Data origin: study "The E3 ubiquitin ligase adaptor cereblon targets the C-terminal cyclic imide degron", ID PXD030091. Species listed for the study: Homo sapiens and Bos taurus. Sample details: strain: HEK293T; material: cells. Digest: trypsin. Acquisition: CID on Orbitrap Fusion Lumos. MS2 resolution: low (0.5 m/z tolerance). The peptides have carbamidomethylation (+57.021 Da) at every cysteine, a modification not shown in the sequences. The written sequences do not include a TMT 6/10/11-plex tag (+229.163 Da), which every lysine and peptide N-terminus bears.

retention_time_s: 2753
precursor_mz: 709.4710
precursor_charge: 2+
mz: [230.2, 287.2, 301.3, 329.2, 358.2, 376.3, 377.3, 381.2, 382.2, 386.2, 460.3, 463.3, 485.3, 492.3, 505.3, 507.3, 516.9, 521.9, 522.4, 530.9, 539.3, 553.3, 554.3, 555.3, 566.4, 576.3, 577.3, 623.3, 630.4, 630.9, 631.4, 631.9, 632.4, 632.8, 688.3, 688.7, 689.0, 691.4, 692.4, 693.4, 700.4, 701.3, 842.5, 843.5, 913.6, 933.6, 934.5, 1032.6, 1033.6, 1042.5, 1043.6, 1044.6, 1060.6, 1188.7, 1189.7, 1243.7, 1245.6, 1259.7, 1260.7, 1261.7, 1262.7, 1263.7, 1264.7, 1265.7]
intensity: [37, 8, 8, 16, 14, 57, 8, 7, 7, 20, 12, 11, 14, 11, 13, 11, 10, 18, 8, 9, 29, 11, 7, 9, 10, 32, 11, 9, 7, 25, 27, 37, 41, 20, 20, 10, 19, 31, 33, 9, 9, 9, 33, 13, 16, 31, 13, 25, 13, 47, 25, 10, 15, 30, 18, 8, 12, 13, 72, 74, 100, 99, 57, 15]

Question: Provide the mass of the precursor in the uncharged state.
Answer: Subtract 1.00728 from the m/z and multiply the result by 2: 1416.927 Da.

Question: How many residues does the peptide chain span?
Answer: Its length is 7 residues.

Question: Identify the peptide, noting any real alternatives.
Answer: {"GVVKAEK": "secure"}

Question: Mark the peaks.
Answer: 287.2 is b1 | 358.2 is a2 or y1-H2O | 376.3 is y1 | 377.3 is y1 M+1 | 386.2 is b2 | 485.3 is b3 | 505.3 is y2 | 516.9 is y5++ | 521.9 is b6++ | 566.4 is y6++ | 576.3 is y3 | 577.3 is y3 M+1 | 700.4 is parent-H2O++ | 842.5 is b4 | 843.5 is b4 M+1 | 913.6 is b5 | 933.6 is y4 | 934.5 is y4 M+1 | 1032.6 is y5 | 1033.6 is y5 M+1 | 1042.5 is b6 | 1043.6 is b6 M+1

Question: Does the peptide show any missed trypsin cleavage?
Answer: The enzyme failed to cut after K4, giving a count of 1.

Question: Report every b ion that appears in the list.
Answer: b1, b2, b3, b4, b5 and b6.

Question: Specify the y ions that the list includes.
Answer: y1, y2, y3, y4, y5 and y6.